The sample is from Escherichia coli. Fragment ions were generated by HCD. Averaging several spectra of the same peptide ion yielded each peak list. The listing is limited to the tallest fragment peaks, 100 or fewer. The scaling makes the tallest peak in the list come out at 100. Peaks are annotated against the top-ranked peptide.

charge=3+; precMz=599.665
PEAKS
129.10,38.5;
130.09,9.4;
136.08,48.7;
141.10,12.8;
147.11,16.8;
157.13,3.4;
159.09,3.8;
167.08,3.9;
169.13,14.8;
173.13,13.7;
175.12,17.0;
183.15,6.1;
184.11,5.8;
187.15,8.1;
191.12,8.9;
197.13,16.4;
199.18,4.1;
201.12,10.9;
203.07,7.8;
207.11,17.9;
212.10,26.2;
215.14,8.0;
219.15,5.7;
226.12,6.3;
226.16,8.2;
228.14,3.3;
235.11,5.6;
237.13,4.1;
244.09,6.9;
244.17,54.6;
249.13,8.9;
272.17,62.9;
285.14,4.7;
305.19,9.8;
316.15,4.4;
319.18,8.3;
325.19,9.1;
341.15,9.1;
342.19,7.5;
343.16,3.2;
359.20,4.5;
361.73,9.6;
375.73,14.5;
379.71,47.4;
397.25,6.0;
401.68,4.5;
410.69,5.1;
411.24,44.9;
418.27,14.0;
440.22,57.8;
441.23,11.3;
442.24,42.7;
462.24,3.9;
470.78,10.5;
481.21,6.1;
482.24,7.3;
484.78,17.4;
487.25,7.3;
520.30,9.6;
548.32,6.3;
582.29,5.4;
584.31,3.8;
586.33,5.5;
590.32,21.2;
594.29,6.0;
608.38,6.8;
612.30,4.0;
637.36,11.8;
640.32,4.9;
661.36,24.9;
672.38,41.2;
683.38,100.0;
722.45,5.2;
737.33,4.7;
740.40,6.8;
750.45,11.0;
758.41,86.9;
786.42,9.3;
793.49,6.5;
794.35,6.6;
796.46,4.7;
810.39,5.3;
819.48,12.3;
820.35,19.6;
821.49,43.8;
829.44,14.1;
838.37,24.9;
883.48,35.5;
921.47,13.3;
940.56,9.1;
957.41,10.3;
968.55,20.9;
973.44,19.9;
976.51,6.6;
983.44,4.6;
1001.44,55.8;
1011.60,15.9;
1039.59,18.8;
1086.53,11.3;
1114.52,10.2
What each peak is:
147.11  y1 +K
418.27  y4 +GTL
590.32  y6 +GD
661.36  y7 +A
758.41  y8 +P
379.71  y8^2
829.44  y9 +A
976.51  y10 +F
285.14  b2 +FH
637.36  b5 +RPV
319.18  b5^2
375.73  b6^2 +I
821.49  b7 +A
411.24  b7^2
968.55  b8 +F
484.78  b8^2
1039.59  b9 +A
520.30  b9^2
129.10  y1-18
130.09  y1-17
201.12  y4-17^2
740.40  y8-18
793.49  a7
940.56  a8
1011.60  a9
226.12  internal PAG
244.09  internal AGD
341.15  internal PAGD
Plausible peptides:
* FHRPVIAFAPAGDGTLK, 0.99
Modifications: none; Intensity explained: 34%; Taxon: Escherichia coli